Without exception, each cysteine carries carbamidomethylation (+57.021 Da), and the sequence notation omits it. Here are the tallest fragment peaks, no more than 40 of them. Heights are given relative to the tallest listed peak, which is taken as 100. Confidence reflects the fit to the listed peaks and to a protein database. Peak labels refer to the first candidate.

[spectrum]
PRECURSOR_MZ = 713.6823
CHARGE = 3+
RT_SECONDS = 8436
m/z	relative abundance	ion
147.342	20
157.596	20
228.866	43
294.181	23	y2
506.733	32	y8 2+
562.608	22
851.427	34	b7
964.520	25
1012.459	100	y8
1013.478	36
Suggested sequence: FKDIFAEIYPEYEAEFK
ID confidence: highly likely
Modified residues: none; Formula: C104H143N19O30; Calculated monoisotopic mass: 2138.0248 Da; Bond coverage: 3 of 16; Protein: Isocitrate dehydrogenase [NADP] (idh-1, H9G2T4); Neutral mass: 2138.025 Da

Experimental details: Sample organism: Caenorhabditis elegans. The proteins had been digested by trypsin. MS2 spectra: HCD, acquired on Q Exactive HF.